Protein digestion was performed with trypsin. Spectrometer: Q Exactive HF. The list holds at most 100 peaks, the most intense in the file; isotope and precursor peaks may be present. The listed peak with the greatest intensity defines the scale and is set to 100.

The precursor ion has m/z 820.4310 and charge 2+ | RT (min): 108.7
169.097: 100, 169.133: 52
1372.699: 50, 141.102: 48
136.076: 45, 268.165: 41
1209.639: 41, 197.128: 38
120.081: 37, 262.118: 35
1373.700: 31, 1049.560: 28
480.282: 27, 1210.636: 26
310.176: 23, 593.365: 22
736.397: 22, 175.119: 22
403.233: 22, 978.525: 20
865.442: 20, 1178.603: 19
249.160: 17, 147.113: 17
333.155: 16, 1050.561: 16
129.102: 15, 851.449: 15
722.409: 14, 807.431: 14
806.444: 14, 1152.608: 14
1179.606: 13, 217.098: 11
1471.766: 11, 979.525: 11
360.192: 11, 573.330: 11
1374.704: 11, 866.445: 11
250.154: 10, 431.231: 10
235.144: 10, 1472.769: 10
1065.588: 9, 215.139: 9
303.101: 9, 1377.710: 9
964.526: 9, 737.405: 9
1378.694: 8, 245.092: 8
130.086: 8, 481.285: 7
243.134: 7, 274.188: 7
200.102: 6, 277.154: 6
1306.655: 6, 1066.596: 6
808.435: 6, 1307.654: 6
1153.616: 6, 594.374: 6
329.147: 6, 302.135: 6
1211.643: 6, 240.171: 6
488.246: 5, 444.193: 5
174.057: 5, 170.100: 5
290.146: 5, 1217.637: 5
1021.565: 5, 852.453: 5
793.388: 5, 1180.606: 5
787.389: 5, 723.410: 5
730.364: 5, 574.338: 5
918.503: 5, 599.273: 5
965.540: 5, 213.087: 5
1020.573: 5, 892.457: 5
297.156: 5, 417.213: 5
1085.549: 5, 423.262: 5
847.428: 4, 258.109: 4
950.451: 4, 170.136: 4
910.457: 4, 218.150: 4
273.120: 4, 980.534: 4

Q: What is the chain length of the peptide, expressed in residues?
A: Length: 15 residues.

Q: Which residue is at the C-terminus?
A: Lysine (K).

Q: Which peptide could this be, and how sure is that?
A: APVYGSTLEELGLYK
Confidence in the match: 99%

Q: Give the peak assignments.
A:
129.102,y_1-18
130.086,y_1-17
136.076,Imm-Y
141.102,a_2
147.113,y_1
169.097,b_2
169.133,int PV-28
170.100,b_2 M+1
170.136,int PV-28 M+1
197.128,int PV
215.139,int TL
240.171,a_3
243.134,int LE
249.160,int LY-28
250.154,b_3-18
268.165,b_3
277.154,int LY
310.176,y_2
360.192,int PVY
403.233,a_4
417.213,int PVYG
423.262,y_3
431.231,b_4
480.282,y_4
481.285,y_4 M+1
488.246,b_5
593.365,y_5
594.374,y_5 M+1
722.409,y_6
723.410,y_6 M+1
736.397,y_13^2
851.449,y_7
852.453,y_7 M+1
964.526,y_8
1065.588,y_9
1066.596,y_9 M+1
1152.608,y_10
1153.616,y_10 M+1
1209.639,y_11
1210.636,y_11 M+1
1211.643,y_11 M+2
1372.699,y_12
1373.700,y_12 M+1
1374.704,y_12 M+2
1471.766,y_13
1472.769,y_13 M+1